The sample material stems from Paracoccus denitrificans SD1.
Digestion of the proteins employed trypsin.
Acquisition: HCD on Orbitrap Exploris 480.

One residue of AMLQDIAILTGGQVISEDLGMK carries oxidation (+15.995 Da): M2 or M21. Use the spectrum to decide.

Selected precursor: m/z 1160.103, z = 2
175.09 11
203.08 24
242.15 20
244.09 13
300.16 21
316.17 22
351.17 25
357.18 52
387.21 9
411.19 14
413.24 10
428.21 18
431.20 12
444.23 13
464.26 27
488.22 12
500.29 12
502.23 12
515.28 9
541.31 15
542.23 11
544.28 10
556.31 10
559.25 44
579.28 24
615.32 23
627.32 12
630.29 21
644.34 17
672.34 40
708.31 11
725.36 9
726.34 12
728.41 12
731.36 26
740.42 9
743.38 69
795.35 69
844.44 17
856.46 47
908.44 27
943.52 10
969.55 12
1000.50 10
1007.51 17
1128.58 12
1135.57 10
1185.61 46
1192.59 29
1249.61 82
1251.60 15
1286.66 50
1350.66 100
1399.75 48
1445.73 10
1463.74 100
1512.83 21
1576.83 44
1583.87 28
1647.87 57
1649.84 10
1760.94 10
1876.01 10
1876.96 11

So it is M21: AMLQDIAILTGGQVISEDLGM[Oxidation]K. The modification must be on M21, not on M2, to fit y(12) at 1249.61, y(13) at 1350.66 and y(14) at 1463.74.

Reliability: confident, 99%
Peak assignments:
351.17 → y(3)
464.26 → y(4)
579.28 → y(5)
795.35 → y(7)
908.44 → y(8)
1007.51 → y(9)
1135.57 → y(10)
1192.59 → y(11)
1249.61 → y(12)
1350.66 → y(13)
1463.74 → y(14)
1576.83 → y(15)
1647.87 → y(16)
1760.94 → y(17)
203.08 → b(2)
316.17 → b(3)
444.23 → b(4)
559.25 → b(5)
672.34 → b(6)
743.38 → b(7)
856.46 → b(8)
969.55 → b(9)
515.28 → y(5)-CH4SO
731.36 → y(7)-CH4SO
844.44 → y(8)-CH4SO
1185.61 → y(12)-CH4SO
1286.66 → y(13)-CH4SO
1399.75 → y(14)-CH4SO
1445.73 → y(14)-H2O
1512.83 → y(15)-CH4SO
1583.87 → y(16)-CH4SO
542.23 → b(5)-NH3
175.09 → a(2)
644.34 → a(6)
242.15 → int. LQ
244.09 → int. QD
300.16 → int. DIA
357.18 → int. LQD
413.24 → int. DIAI
428.21 → int. QDIA
488.22 → int. MLQD